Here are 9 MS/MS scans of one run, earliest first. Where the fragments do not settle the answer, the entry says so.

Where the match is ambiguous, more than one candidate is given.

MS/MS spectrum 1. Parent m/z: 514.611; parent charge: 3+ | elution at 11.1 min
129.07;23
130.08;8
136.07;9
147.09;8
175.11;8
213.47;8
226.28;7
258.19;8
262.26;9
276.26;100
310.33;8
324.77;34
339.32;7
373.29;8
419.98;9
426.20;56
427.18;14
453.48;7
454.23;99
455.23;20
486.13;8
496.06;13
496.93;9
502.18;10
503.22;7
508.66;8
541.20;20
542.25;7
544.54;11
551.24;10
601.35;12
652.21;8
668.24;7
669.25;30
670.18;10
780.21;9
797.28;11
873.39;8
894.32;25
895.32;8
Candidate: TRPVPPPQQN[Deamidated]GPPR (confidence 99%)
Calculated monoisotopic mass: 1540.8110 Da | Source protein: Cleavage and polyadenylation specificity factor subunit 6 (Cpsf6, Q9VSH4) | Position in protein: 185-198 | Order not shown by the fragments: T1-R2, P3-V4, G11-P13
Labelled peaks: [(175.11, "y1+"), (213.47, "y4++"), (258.19, "b2+"), (276.26, "b5++"), (324.77, "b6++"), (373.29, "b7++"), (426.20, "y4+"), (427.18, "y4+ isotope"), (454.23, "b4+"), (455.23, "b4+ isotope"), (496.06, "y9++"), (508.66, "precursor-H2O+++"), (541.20, "y5+"), (542.25, "y5+ isotope"), (544.54, "y10++"), (551.24, "b5+"), (652.21, "y6-NH3+"), (669.25, "y6+"), (670.18, "y6+ isotope"), (797.28, "y7+"), (873.39, "b8+"), (894.32, "y8+"), (895.32, "y8+ isotope")]

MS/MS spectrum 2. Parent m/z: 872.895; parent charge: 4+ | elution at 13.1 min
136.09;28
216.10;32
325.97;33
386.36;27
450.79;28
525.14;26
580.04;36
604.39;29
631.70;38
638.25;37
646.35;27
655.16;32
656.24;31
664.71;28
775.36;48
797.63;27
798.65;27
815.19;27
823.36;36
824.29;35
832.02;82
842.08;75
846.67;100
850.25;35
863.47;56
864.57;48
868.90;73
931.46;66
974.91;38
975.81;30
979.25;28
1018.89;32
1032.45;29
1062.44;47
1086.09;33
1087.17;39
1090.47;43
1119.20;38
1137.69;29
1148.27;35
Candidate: SQQLQHQQSEN[Deamidated]GSSANTSGQDQDTFEPRPSAK (confidence 70%)
Labelled peaks: [(216.10, "b2+"), (638.25, "y11++ or y6-NH3+"), (646.35, "b11-H2O++"), (655.16, "y6+"), (850.25, "b7+"), (863.47, "b16++"), (931.46, "y8+"), (974.91, "y18++"), (1018.89, "y19++"), (1032.45, "y9+"), (1062.44, "y20++ or b29+++"), (1090.47, "y21++"), (1148.27, "y22++")]

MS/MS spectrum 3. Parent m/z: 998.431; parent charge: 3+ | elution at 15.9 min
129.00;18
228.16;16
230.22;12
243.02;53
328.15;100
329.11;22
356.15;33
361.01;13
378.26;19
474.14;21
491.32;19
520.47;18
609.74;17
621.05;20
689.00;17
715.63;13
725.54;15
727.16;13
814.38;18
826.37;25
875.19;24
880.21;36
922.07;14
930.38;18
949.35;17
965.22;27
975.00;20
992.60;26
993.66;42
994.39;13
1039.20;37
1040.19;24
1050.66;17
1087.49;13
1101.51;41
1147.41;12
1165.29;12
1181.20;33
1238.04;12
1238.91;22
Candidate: AGGGIYNGTTNGSTDLSSN[Deamidated]GKPC[Carbamidomethyl]ESC[Carbamidomethyl]GTTK at M+1 (confidence 45%); or AGGGIYNGTTN[Deamidated]GSTDLSSNGKPC[Carbamidomethyl]ESC[Carbamidomethyl]GTTK at M+1 (confidence 40%); or AGGGIYN[Deamidated]GTTNGSTDLSSNGKPC[Carbamidomethyl]ESC[Carbamidomethyl]GTTK at M+1 (confidence 5%)
Source protein: Metastasis-associated protein MTA3 (MTA1-like, A0A0B4KG70) | Position in protein: 437-466
Labelled peaks (best match): [(129.00, "b2+"), (230.22, "y2-H2O+"), (243.02, "b4+"), (328.15, "a5+"), (356.15, "b5+"), (520.47, "y9++"), (922.07, "y17++"), (965.22, "y18++"), (993.66, "y19++"), (1039.20, "y9+"), (1040.19, "y9+ isotope"), (1101.51, "y21++")]

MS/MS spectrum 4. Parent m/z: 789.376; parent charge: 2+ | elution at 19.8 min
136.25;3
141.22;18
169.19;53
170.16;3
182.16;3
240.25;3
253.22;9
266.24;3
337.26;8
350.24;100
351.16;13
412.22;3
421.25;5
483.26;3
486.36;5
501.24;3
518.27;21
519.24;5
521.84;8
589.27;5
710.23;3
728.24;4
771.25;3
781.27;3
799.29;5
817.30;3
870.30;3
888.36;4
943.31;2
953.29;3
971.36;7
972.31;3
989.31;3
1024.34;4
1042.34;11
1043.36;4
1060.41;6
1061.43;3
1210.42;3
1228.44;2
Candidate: VGASDAGSTAATAPAPAY (confidence 99%)
Calculated monoisotopic mass: 1576.7369 Da | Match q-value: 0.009 | Source protein: Integrator complex subunit 14 (IntS14, Q9VPY0) | Position in protein: 568-585 | Order not shown by the fragments: V1-A6, G7-A10
Labelled peaks: [(136.25, "immonium Y"), (182.16, "y1+"), (253.22, "y2+"), (350.24, "y3+"), (351.16, "y3+ isotope"), (412.22, "b5-H2O+"), (421.25, "y4+"), (483.26, "b6-H2O+"), (501.24, "b6+"), (518.27, "y5+"), (519.24, "y5+ isotope"), (589.27, "y6+"), (728.24, "b9-H2O+"), (799.29, "b10-H2O+"), (817.30, "b10+"), (870.30, "b11-H2O+"), (888.36, "b11+"), (971.36, "b12-H2O+"), (972.31, "b12-H2O+ isotope"), (989.31, "b12+"), (1042.34, "b13-H2O+"), (1043.36, "b13-H2O+ isotope"), (1060.41, "b13+"), (1061.43, "b13+ isotope"), (1228.44, "b15+")]

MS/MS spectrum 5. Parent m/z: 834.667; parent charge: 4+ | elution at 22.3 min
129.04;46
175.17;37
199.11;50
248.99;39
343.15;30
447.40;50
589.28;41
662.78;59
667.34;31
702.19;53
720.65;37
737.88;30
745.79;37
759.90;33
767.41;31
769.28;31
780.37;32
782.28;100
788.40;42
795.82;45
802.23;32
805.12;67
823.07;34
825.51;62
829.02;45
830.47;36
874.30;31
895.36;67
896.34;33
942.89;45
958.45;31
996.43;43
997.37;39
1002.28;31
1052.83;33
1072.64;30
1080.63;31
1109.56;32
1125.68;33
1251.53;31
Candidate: HNPSAC[Carbamidomethyl]VGASSGQAQSTGSSVIAATLLPTAASAHK at M+1 (confidence 90%)
Calculated monoisotopic mass: 3333.6372 Da | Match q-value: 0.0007 | Source protein: 7SK snRNA methylphosphate capping enzyme bin3 (bin3, Q7K480) | Position in protein: 94-128 | Order not shown by the fragments: H1-P3, S4-G8, A9-A14, Q15-I22, T25-L26, T29-K35
Labelled peaks: [(129.04, "y1-H2O+"), (175.17, "b3++"), (343.15, "y7++"), (662.78, "b14++"), (782.28, "y8+"), (823.07, "b8+"), (895.36, "y9+"), (896.34, "y9+ isotope"), (996.43, "y32+++"), (1109.56, "y11+"), (1251.53, "y13+")]

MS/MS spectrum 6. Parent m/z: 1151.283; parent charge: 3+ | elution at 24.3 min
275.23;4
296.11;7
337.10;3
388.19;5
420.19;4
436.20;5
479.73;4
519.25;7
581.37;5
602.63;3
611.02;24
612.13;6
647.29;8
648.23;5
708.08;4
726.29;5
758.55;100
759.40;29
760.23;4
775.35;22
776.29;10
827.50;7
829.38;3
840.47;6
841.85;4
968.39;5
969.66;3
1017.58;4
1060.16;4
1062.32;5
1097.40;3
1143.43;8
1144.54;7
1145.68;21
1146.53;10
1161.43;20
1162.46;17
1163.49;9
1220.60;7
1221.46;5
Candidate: VPAPAPPSSQQTPPPQVQQPPTPPAQPTAAVLQK at M+1 (confidence 85%)
Calculated monoisotopic mass: 3449.8307 Da | Source protein: Sterile20-like kinase, isoform B (Slik, Q9W179) | Position in protein: 416-449 | Order not shown by the fragments: V1-A5, P6-T12, P13-V17, P20-T22, P23-Q26, P27-V31, Q33-K34
Labelled peaks: [(275.23, "y2+"), (388.19, "y3+"), (436.20, "b5+"), (611.02, "y12++"), (758.55, "y15++"), (827.50, "y8+"), (840.47, "b17++"), (968.39, "b19++"), (1143.43, "b12-H2O+"), (1145.68, "y22++"), (1161.43, "b12+"), (1162.46, "b12+ isotope"), (1220.60, "y12+"), (1221.46, "y12+ isotope")]

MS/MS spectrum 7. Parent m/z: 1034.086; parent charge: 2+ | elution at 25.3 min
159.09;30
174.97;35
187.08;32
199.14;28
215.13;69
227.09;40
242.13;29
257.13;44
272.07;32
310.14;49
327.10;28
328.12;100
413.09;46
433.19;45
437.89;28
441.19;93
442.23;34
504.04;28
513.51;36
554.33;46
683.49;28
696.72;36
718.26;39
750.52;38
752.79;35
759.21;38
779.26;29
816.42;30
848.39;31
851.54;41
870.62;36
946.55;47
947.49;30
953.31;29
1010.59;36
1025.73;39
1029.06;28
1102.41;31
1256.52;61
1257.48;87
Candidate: TIIILQQPGGVSAANVAGTQK at M+1 (confidence 90%)
Calculated monoisotopic mass: 2065.1532 Da | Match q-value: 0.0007 | Source protein: Brahma associated protein 170kD (Bap170, A1Z6M0) | Position in protein: 1126-1146 | Order not shown by the fragments: T1-I2, P8-G9, G10-V16, G18-K21
Labelled peaks: [(187.08, "a2+"), (215.13, "b2+"), (257.13, "y2-H2O+"), (310.14, "b3-H2O+"), (328.12, "b3+"), (433.19, "y4+"), (441.19, "b4+"), (442.23, "b4+ isotope"), (504.04, "y5+"), (554.33, "b5+"), (946.55, "y10+ or b9-H2O+"), (1102.41, "y12+"), (1256.52, "y14+")]

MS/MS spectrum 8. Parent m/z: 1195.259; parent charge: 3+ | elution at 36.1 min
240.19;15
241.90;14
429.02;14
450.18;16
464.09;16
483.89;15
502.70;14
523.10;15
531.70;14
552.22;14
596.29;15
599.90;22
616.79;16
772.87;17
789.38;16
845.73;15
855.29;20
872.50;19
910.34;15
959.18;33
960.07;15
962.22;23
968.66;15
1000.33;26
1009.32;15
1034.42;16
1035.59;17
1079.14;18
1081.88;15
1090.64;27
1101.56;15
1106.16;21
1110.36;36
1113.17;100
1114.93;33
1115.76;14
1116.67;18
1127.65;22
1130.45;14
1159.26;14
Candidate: KQRVYSATISSGLDDSLDELDSLMSGLAIN[Deamidated]MPR (confidence 45%)
Labelled peaks: [(240.19, "b2-NH3+"), (855.29, "b16++"), (872.50, "y8+"), (959.18, "y9+"), (960.07, "y9+ isotope"), (1090.64, "y10+"), (1110.36, "y31+++"), (1116.67, "b10-H2O+")]

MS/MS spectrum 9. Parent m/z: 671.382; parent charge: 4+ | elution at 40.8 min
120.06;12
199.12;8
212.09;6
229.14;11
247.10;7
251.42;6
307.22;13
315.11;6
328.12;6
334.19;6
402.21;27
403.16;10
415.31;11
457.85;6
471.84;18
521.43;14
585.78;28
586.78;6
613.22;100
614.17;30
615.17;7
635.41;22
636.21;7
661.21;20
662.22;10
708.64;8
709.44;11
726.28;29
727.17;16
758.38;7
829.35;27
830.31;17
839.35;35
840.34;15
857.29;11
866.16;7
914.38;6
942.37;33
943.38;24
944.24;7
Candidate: PVHPVMPALVEVFVNTLIIPNPTGK (confidence 99%)
Calculated monoisotopic mass: 2681.4979 Da | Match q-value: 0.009 | Source protein: Integrator complex subunit 2 (IntS2, Q9VX31) | Position in protein: 536-560 | Order not shown by the fragments: P1-H3, P4-M6, P7-A8, V14-T16, P20-N21, P22-K25
Labelled peaks: [(120.06, "immonium F"), (307.22, "y6++"), (334.19, "b3+"), (402.21, "y4+"), (415.31, "b8++"), (471.84, "b9++"), (521.43, "b10++"), (585.78, "b11++"), (613.22, "y6+"), (614.17, "y6+ isotope"), (635.41, "b12++"), (661.21, "b6+"), (662.22, "b6+ isotope"), (708.64, "b13++"), (726.28, "y7+"), (727.17, "y7+ isotope"), (829.35, "b8+"), (830.31, "b8+ isotope"), (839.35, "y8+"), (840.34, "y8+ isotope"), (857.29, "b16-NH3++ or b16-H2O++"), (866.16, "b16++"), (914.38, "a9+"), (942.37, "b9+"), (943.38, "b9+ isotope")]

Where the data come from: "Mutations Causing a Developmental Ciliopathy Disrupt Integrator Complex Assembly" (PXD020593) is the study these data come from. Organisms in this study: Drosophila melanogaster and Homo sapiens. The sample: strain: S2. The digest was prepared with trypsin. The peptides were measured on Orbitrap Fusion. Fragment tolerance: 0.5 m/z.